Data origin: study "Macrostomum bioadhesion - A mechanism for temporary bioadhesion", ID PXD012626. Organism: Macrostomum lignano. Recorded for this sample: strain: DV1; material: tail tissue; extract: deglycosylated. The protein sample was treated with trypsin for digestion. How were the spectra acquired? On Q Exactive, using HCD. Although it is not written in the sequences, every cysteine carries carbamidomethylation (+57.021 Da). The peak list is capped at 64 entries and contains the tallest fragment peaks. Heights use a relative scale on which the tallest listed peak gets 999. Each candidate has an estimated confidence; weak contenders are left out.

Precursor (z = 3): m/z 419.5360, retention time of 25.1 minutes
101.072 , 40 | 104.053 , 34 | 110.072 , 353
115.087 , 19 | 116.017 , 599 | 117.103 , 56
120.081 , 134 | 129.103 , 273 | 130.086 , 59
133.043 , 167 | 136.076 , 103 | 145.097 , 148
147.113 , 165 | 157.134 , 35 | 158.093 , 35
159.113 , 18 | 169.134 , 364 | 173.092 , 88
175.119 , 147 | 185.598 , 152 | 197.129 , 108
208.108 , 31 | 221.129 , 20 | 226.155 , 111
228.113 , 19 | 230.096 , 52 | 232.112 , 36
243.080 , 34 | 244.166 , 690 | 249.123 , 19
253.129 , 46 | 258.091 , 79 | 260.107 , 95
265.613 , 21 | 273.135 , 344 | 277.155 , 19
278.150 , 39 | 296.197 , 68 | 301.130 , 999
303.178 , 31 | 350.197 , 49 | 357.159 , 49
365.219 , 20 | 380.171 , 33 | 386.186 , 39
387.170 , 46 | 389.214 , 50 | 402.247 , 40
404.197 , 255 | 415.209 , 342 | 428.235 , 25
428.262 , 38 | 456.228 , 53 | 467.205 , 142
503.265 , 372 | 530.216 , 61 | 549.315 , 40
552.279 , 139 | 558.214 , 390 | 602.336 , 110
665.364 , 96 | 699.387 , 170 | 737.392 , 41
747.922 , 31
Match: HYPCPVVCPK - confident, 99%
Modifications: only the fixed ones | Elemental formula: C56H85N15O14S2 | Error: +1.6 ppm | Bond coverage: 7 of 9 | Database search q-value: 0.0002
Ions assigned:
* 147.113 = y1
* 244.166 = y2
* 404.197 = y3
* 503.265 = y4
* 602.336 = y5
* 699.387 = y6
* 350.197 = y6++
* 301.130 = b2
* 558.214 = b4
* 129.103 = y1-H2O
* 130.086 = y1-NH3
* 226.155 = y2-H2O
* 386.186 = y3-H2O
* 387.170 = y3-NH3
* 380.171 = b3-H2O
* 273.135 = a2
* 530.216 = a4
* 169.134 = int(PV-CO)
* 197.129 = int(PV)
* 230.096 = int(PC-CO)
* 232.112 = int(VC-CO)
* 258.091 = int(PC)
* 260.107 = int(VC)
* 296.197 = int(PVV)
* 357.159 = int(CPV)
* 456.228 = int(CPVV)
* 110.072 = immonium H
* 133.043 = immonium C(cam)
* 136.076 = immonium Y